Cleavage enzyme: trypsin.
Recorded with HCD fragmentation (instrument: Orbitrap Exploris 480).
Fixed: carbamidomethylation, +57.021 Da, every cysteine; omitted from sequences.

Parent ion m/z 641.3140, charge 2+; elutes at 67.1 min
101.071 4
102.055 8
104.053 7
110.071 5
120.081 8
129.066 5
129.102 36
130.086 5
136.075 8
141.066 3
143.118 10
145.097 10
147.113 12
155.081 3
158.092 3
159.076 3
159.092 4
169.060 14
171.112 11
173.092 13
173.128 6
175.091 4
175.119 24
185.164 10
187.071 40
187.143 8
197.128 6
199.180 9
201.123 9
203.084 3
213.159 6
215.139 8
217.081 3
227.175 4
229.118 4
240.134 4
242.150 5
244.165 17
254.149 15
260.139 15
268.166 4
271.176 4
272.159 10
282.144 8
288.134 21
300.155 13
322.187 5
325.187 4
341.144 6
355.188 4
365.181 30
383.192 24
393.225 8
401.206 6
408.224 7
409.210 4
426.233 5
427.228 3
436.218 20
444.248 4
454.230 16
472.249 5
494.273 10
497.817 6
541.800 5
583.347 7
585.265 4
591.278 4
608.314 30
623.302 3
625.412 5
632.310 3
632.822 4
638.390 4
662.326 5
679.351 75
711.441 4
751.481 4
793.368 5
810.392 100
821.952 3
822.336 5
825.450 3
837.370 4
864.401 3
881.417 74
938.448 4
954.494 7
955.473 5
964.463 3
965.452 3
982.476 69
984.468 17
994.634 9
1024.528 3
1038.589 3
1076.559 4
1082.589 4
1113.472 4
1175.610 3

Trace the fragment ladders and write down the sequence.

The uncharged mass of the precursor at m/z 641.3140 (2+) is 1280.613 Da.

y series, C-terminal end first, starting from the mass of water plus a proton (19.018):
y1 175.119: +156.101 = R
y2 322.187: +147.068 = F
y3 393.225: +71.038 = A
y4 494.273: +101.048 = T
y5 608.314: +114.041 = N
y6 679.351: +71.037 = A
y7 810.392: +131.041 = M
y9 982.476: +172.084 = a gap (could be A + T, in either order)
Final y -> MH+: 299.14 = a gap (could be L/I + W, in either order)

b series, read from the N-terminus, beginning at a proton (1.007):
b(n) 187.071: +186.064 = a gap (could be W, or A + D, or E + G, in either order)
b(n) 300.155: +113.084 = L/I
b(n) 401.206: +101.051 = T

b 401.206 plus y 810.392 differs from the neutral mass plus two protons by 71.03 = A

Partial sequence: [gap 186.064]LTAMANTAFR. L stands for leucine or isoleucine, which have the same mass.

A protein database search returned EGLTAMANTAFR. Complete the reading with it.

Gap 186.064 -> EG (186.064)
Total: 1280.618 Da calculated, 1280.613 Da from the precursor.

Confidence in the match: confident
Peak annotations:
* 810.392 = y7
* 679.351 = y6
* 982.476 = y9
* 187.071 = b2
* 608.314 = y5
* 383.192 = b4-H2O
* 175.119 = y1
* 454.230 = b5-H2O
* 169.060 = b2-H2O
* 300.155 = b3
* 173.092 = internal TA
* 171.112 = internal GL
* 494.273 = y4
* 143.118 = internal GL-CO
* 272.159 = a3
* 145.097 = internal TA-CO
* 187.143 = internal LT-CO
* 282.144 = b3-H2O
* 215.139 = internal LT
* 102.055 = a1
* 120.081 = imm(F)
* 393.225 = y3
* 104.053 = imm(M)
* 197.128 = internal LT-H2O
* 401.206 = b4
* 322.187 = y2
* 662.326 = y6-NH3
* 793.368 = y7-NH3
* 585.265 = b6-H2O
* 175.091 = internal AM-CO
* 155.081 = internal TA-H2O
* 159.076 = a2
* 864.401 = y8-NH3
* 632.310 = precursor-H2O++
* 158.092 = y1-NH3
* 964.463 = y9-H2O
* 965.452 = y9-NH3
* 203.084 = internal AM